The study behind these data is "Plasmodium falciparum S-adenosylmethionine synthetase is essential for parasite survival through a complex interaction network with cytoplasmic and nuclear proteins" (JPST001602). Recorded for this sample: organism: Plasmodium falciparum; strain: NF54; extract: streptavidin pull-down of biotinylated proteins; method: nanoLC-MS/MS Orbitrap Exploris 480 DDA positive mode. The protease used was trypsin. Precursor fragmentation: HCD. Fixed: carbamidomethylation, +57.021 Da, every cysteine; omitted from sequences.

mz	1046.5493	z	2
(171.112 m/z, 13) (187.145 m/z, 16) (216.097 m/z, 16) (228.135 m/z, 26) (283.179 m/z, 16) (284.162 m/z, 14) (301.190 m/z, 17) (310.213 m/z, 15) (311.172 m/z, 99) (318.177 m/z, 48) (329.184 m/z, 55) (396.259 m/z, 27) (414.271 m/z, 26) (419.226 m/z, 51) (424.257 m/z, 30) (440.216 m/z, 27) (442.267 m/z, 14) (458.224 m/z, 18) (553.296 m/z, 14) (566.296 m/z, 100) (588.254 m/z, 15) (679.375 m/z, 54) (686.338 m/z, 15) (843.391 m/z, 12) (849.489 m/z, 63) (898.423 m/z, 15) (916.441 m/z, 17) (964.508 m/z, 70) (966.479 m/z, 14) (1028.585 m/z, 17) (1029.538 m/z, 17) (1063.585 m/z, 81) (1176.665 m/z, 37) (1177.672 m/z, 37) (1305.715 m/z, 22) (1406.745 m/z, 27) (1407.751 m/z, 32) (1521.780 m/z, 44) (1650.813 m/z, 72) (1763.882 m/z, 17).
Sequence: LGGTIEDTEIVDGLIFTGNK
Confidence: 0.99
Runners-up: n/a
Precursor mass error: +5.0 ppm; Bonds covered: 15 of 19; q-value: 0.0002; Order taken from the database: L1-G2, G13-L14, G18-K20
Labelled peaks:
566.296 y5
311.172 b4-18
1063.585 y10
1650.813 y15
964.508 y9
849.489 y8
329.184 b4
679.375 y6
419.226 y4
318.177 y3
1521.780 y14
1177.672 y11 M+1
1176.665 y11
1407.751 y13 M+1
424.257 b5-18
1406.745 y13
414.271 a5
228.135 b3
1305.715 y12
301.190 a4
916.441 b9
1763.882 y16
216.097 int(GGT)
686.338 b7
898.423 b9-18
553.296 b6-18
442.267 b5
171.112 b2